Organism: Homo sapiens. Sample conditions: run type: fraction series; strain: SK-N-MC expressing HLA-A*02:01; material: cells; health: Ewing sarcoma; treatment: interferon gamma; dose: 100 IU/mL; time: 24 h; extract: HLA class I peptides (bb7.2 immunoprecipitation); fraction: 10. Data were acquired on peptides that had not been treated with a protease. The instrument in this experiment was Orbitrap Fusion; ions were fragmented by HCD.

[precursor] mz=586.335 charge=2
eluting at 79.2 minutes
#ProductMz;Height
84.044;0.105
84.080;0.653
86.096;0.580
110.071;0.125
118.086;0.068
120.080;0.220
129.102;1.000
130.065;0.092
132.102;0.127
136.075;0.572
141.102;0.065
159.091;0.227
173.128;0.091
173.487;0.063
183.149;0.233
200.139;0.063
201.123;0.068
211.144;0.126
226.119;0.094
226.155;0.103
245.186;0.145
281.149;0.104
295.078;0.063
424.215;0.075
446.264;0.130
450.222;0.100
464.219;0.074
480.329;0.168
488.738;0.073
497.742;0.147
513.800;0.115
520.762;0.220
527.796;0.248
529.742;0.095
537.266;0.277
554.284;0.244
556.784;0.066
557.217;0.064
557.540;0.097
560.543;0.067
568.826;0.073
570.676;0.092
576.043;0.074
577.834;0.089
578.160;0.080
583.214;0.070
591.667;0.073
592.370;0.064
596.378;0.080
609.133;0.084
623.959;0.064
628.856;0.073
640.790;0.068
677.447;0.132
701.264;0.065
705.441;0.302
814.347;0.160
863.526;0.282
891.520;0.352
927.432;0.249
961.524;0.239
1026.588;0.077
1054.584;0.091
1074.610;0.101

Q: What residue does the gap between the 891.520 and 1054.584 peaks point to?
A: The two peaks differ by 163.064; this matches tyrosine (Y), residue mass 163.063.

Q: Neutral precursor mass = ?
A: M = (m/z − 1.00728) × 2 = 1170.655 Da.

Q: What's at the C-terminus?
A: V, valine.

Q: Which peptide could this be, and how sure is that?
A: PLLRPQWYV 99%

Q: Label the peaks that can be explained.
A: 118.086 is y(1), 281.149 is y(2), 961.524 is y(7), 1074.610 is y(8), 211.144 is b(2), 480.329 is b(4), 705.441 is b(6), 891.520 is b(7), 446.264 is b(7)²⁺, 1054.584 is b(8), 527.796 is b(8)²⁺, 183.149 is a(2), 677.447 is a(6), 863.526 is a(7), 1026.588 is a(8), 84.044 is imm. Q-NH3, 86.096 is imm. L/I, 136.075 is imm. Y, 159.091 is imm. W